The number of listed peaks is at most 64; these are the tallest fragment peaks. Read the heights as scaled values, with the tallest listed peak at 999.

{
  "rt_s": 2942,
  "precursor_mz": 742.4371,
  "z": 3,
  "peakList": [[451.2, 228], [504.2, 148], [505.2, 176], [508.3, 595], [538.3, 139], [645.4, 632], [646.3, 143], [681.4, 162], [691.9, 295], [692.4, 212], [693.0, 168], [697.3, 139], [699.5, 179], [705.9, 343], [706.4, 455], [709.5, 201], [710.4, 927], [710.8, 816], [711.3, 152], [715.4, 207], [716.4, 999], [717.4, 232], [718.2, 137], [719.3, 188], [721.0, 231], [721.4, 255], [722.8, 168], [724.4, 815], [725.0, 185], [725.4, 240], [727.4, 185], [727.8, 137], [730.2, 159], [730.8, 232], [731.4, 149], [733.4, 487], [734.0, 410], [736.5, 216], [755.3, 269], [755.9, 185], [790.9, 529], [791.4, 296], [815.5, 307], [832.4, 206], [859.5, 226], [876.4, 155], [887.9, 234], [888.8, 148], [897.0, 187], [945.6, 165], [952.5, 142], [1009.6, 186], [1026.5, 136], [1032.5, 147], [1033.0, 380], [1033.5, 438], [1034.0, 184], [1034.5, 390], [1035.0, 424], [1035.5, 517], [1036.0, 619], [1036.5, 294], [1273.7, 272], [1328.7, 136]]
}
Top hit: (tmtpro)-QATINIGTIGHVAHGK(tmtpro)
Assignment confidence: 99%
Modified residues: a TMTpro tag on the N-terminus and a TMTpro tag on K16
Elemental formula: C86[13C]14H167N25[15N]4O27
Mass error: -1.9 ppm
Explained intensity: 31%
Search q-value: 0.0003
Order not fixed by the main ion series: A2-N5, G7-I9
Fragment assignments: 716.4: y4 | 645.4: y3 | 508.3: y2 | 790.9: b13++ | 706.4: b11++ | 815.5: y5 | 1273.7: b10 | 717.4: y4 M+1 | 451.2: y1 | 859.5: b14++ | 736.5: precursor-H2O+++ | 832.4: b5 | 897.0: y15++ | 1009.6: y7 | 755.9: b12++ | 945.6: b6 | 646.3: y3 M+1 | 952.5: y6

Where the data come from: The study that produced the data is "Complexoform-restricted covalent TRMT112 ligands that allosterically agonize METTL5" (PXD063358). In terms of species, the sample is from Homo sapiens. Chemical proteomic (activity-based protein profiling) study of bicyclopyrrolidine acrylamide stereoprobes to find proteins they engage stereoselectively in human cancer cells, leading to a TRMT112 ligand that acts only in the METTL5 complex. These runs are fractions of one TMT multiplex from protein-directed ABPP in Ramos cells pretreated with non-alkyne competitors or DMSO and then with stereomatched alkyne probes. Recorded for this sample: strain: Ramos; material: cells; extract: streptavidin enrichment of probe-labelled proteins (protein-directed ABPP); method: TMT multiplex, MS3, Orbitrap; multiplexed conditions: DMSO or competitors FWG-1A, FWG-1B, FWG-2A, FWG-2B (50 µM, 3 h) followed by alkyne probes FWG-3A, FWG-3B, FWG-4A, FWG-4B (10 µM, 1 h); fraction: 09. Digestion protease: trypsin. The spectra were recorded with CID fragmentation. Expect fragment mass errors of up to 0.5 m/z.